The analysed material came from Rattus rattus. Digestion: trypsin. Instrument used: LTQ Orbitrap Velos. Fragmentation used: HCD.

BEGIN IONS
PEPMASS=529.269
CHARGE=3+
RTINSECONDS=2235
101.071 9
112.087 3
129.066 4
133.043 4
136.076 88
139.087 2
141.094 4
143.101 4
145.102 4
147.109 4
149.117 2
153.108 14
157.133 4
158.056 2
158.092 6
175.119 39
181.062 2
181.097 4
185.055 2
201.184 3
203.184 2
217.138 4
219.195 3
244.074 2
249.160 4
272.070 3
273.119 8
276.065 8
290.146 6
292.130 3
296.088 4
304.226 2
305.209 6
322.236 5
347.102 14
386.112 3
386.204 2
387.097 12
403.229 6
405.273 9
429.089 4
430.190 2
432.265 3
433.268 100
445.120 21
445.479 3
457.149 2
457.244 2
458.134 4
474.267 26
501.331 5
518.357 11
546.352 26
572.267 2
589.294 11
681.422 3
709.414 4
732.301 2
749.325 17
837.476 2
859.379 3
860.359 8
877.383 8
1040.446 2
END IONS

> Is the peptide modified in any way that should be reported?
Modified: yes (an iTRAQ 8-plex tag on the N-terminus and carbamidomethylation on C5).

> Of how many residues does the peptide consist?
10 amino acid residues.

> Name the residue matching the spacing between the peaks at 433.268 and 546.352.
Gap of 113.084 observed, consistent with residue mass 113.084 for leucine or isoleucine (L/I).

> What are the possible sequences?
{"(itraq8)-QLYQC(cam)DAIDR": "very high"}

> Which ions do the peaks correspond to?
175.119 (y1 +R); 290.146 (y2 +D); 403.229 (y3 +I); 474.267 (y4 +A); 589.294 (y5 +D); 749.325 (y6 +C(cam)); 877.383 (y7 +Q); 1040.446 (y8 +Y); 433.268 (b1 +(itraq8)-Q); 546.352 (b2 +L); 709.414 (b3 +Y); 837.476 (b4 +Q); 158.092 (y1-NH3); 273.119 (y2-NH3); 386.204 (y3-NH3); 457.244 (y4-NH3); 572.267 (y5-NH3); 732.301 (y6-NH3); 859.379 (y7-H2O); 860.359 (y7-NH3); 430.190 (y7-H2O++); 405.273 (a1); 518.357 (a2); 681.422 (a3); 276.065 (C(cam)D internal); 292.130 (YQ internal); 347.102 (C(cam)DA internal); 101.071 (Q immonium); 112.087 (R-NH3 immonium); 133.043 (C(cam) immonium); 136.076 (Y immonium); 305.209 (whole tag)

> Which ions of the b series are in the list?
b1, b2, b3 and b4.